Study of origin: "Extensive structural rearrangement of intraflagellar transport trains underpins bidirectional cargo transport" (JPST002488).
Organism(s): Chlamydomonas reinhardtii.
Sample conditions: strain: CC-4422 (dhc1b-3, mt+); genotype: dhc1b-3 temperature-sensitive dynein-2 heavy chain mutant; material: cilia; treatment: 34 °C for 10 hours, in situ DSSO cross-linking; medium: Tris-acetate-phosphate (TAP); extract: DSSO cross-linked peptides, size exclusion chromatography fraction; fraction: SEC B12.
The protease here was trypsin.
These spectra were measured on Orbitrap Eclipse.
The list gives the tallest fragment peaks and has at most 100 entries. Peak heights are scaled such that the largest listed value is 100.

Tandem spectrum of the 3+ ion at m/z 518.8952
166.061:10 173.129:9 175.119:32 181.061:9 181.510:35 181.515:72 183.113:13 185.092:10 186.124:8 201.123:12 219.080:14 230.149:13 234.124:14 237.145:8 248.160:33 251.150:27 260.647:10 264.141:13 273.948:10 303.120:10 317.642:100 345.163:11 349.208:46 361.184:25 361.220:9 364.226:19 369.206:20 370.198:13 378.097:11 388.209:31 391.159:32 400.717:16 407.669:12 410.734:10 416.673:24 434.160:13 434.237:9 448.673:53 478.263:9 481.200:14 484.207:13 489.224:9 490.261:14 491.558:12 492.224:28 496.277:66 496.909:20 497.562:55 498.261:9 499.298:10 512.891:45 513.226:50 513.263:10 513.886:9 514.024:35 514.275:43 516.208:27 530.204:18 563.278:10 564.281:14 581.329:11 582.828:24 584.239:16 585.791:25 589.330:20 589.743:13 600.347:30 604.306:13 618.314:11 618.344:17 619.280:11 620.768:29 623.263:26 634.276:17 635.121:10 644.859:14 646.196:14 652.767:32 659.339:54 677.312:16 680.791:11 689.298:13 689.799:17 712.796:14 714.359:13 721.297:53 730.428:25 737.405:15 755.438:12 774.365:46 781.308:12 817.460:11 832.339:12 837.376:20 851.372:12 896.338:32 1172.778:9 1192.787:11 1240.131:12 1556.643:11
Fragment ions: 248.160 [y_2], 349.208 [y_3], 496.277 [y_4], 659.339 [y_5], 774.365 [y_6], 584.239 [y_9 2+], 652.767 [y_10 2+], 721.297 [y_11 2+], 481.200 [y_11 3+], 251.150 [b_2], 388.209 [b_3], 634.276 [b_5], 317.642 [b_5 2+], 781.308 [b_6], 391.159 [b_6 2+], 896.338 [b_7], 448.673 [b_7 2+], 530.204 [b_8 2+], 230.149 [y_2-H2O], 478.263 [y_4-H2O], 620.768 [y_10-CH4SO 2+], 689.298 [y_11-CH4SO 2+], 370.198 [b_3-H2O], 832.339 [b_7-CH4SO], 497.562 [precursor-CH4SO 3+], 512.891 [precursor-H2O 3+], 378.097 [internal-DM[Oxidation]D], 513.226 [precursor-H2O 3+ iso1], 689.799 [y_11-CH4SO 2+ iso1]
What it could be:
#1 LHHMDM[Oxidation]DYFTTK | confident, 98%
Chemical formula: C68H99N17O21S2
Monoisotopic mass: 1553.6643 Da
Intensity explained: 45%
Source protein: Eukaryotic translation initiation factor 3 subunit I (CHLRE_03g194400v5, A8IWL4)
Protein positions: 311-322
Organism: Chlamydomonas reinhardtii
Neutral mass: 1553.664 Da